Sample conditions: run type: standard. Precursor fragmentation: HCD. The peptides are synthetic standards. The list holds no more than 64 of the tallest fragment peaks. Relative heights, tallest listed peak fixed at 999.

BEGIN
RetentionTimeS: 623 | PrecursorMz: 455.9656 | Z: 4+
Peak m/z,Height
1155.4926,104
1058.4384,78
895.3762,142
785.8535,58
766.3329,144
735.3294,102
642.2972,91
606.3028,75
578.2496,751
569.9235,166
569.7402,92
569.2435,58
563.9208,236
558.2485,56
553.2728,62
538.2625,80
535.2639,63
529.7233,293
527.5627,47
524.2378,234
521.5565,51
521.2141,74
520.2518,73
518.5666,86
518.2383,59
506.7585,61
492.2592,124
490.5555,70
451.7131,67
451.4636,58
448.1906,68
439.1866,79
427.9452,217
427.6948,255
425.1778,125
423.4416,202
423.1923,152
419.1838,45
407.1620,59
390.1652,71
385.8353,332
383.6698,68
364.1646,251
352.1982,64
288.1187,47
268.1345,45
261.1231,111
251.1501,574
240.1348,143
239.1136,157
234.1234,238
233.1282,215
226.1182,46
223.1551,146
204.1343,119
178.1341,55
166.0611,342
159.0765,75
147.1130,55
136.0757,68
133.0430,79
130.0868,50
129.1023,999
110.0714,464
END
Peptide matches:
* IHTGEKPYEC[+57.0215]NKC[+57.0215]GK	0.99
Mods: carbamidomethylation on C10 and carbamidomethylation on C13
Calculated mass: 1819.8345 Da
Precursor error: -0.7 ppm
Matched intensity: 79%
Backbone bonds with an ion: 13 of 14
Precursor neutral mass: 1819.833 Da
Residues the ladder does not order: G4-E5
Assigned peaks:
129.1023	y1-H2O
578.2496	y9²⁺
251.1501	b2
110.0714	immonium H
385.8353	y9³⁺
529.7233	y8²⁺
427.6948	y14⁴⁺
364.1646	y3
524.2378	y13³⁺
427.9452	y14⁴⁺ isotope
233.1282	int(PY-CO)
569.9235	y14³⁺
239.1136	int(HT)
223.1551	a2
766.3329	y6
895.3762	y7
425.1778	int(HTGE)
492.2592	y4
204.1343	y2
261.1231	int(PY)
1155.4926	y9
735.3294	y12²⁺
569.7402	y9-NH3²⁺
642.2972	y10²⁺
538.2625	b5
439.1866	y7-H2O²⁺
133.0430	immonium C(cam)
1058.4384	y8
606.3028	y5
159.0765	int(TG)
521.2141	y8-NH3²⁺
520.2518	b5-H2O
390.1652	int(PYE)
490.5555	y12³⁺
383.6698	y6²⁺
136.0757	immonium Y
448.1906	y7²⁺
451.7131	prec-NH3⁴⁺
352.1982	b3
569.2435	y9-H2O²⁺
451.4636	prec-H2O⁴⁺
785.8535	y13²⁺
147.1130	y1
130.0868	y1-NH3
288.1187	int(TGE)